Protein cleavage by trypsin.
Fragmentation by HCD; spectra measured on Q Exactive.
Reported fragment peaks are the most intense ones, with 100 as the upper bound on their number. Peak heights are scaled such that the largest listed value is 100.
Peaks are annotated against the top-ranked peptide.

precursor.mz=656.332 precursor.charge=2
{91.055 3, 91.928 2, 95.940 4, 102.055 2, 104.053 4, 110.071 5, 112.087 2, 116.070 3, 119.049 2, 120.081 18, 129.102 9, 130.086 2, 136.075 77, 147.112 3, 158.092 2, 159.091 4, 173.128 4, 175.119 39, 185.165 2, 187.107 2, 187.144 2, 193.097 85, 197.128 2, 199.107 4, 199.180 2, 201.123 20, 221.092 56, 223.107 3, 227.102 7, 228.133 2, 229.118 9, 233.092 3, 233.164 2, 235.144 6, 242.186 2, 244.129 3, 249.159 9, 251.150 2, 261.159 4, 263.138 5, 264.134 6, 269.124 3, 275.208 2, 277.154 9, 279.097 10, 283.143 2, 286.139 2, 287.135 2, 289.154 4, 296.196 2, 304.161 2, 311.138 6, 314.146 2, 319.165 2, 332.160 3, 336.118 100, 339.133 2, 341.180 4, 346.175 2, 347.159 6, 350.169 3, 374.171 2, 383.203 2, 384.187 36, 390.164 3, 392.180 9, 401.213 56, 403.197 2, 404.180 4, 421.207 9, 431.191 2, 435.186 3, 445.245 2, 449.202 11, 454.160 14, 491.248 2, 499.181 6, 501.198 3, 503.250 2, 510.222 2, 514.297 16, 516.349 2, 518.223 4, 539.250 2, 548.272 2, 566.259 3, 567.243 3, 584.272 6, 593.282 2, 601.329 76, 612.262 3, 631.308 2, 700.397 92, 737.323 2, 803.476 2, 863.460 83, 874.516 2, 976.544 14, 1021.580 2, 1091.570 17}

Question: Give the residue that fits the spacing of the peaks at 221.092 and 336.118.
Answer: A residue mass of 115.027, that of aspartate (D), matches the observed gap of 115.026.

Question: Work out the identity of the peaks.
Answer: y1 +R 175.119, y2 +E 304.161, y3 +P 401.213, y4 +I 514.297, y5 +S 601.329, y6 +V 700.397, y7 +Y 863.460, y8 +L 976.544, y9 +D 1091.570, b2 +GY 221.092, b3 +D 336.118, b4 +L 449.202, b5 +Y 612.262, y1-NH3 158.092, y2-NH3 287.135, y3-H2O 383.203, y3-NH3 384.187, b4-H2O 431.191, a2 193.097, a4 421.207, a5 584.272, internal SI-CO 173.128, internal VS 187.107, internal PE-CO 199.107, internal SI 201.123, internal PE 227.102, internal DL 229.118, internal YV-CO 235.144, internal LY-CO 249.159, internal YV 263.138, internal LY 277.154, internal YD 279.097, internal YVS-H2O 332.160, internal YVS 350.169, internal YDL 392.180, internal DLYV 491.248, immonium E 102.055, immonium R-NH3 112.087, immonium Y 136.075

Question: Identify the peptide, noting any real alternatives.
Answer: GYDLYVSIPER (confidence 99%)
Probably mixed in: HLKGEETSTNSMATIFAWTGALKK, 4+, precursor 656.09. Ions: y1 147.112, b2 251.150, y2 275.208, y5 516.349, y7 803.476, y8 874.516, y9 1021.580